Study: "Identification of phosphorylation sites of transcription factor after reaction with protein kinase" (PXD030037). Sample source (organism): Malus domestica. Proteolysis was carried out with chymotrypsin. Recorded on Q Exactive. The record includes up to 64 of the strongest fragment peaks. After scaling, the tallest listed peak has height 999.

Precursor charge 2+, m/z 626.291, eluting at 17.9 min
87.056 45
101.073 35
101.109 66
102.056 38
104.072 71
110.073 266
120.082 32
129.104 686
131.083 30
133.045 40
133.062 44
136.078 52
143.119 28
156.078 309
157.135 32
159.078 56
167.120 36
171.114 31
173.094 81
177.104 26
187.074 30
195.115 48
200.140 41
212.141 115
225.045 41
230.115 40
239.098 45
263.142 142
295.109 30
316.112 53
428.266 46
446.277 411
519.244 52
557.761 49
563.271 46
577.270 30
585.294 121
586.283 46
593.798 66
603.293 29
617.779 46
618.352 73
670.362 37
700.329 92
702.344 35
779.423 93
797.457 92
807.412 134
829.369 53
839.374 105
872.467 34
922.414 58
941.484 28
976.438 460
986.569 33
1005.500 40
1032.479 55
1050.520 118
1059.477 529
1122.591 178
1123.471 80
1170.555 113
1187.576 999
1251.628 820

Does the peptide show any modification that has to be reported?
Yes. To be listed: oxidation on M2 and carbamidomethylation on C8.

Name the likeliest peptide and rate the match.
1. KM[Oxidation]FEDRLC[Carbamidomethyl]H - secure

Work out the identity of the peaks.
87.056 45 unknown
101.073 35 unknown
101.109 66 a1
102.056 38 immonium E
104.072 71 unknown
110.073 266 immonium H
120.082 32 immonium F
129.104 686 unknown
131.083 30 unknown
133.045 40 immonium C(cam)
133.062 44 unknown
136.078 52 unknown
143.119 28 unknown
156.078 309 y1
157.135 32 unknown
159.078 56 unknown
167.120 36 unknown
171.114 31 unknown
173.094 81 unknown
177.104 26 unknown
187.074 30 unknown
195.115 48 unknown
200.140 41 unknown
212.141 115 b2-CH4SO
225.045 41 unknown
230.115 40 unknown
239.098 45 unknown
263.142 142 unknown
295.109 30 unknown
316.112 53 y2
428.266 46 unknown
446.277 411 unknown
519.244 52 unknown
557.761 49 unknown
563.271 46 unknown
577.270 30 unknown
585.294 121 y4
586.283 46 unknown
593.798 66 unknown
603.293 29 unknown
617.779 46 prec-NH3²⁺
618.352 73 unknown
670.362 37 unknown
700.329 92 y5
702.344 35 unknown
779.423 93 unknown
797.457 92 unknown
807.412 134 unknown
829.369 53 y6
839.374 105 unknown
872.467 34 b7-CH4SO
922.414 58 unknown
941.484 28 unknown
976.438 460 y7
986.569 33 unknown
1005.500 40 unknown
1032.479 55 unknown
1050.520 118 unknown
1059.477 529 y8-CH4SO
1122.591 178 unknown
1123.471 80 y8
1170.555 113 unknown
1187.576 999 unknown
1251.628 820 unknown

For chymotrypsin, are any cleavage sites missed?
2 altogether: after F3 and L7.

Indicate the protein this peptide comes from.
Glutathione S-transferase class-mu 26 kDa isozyme (P08515, Schistosoma japonicum), residues 131 to 139.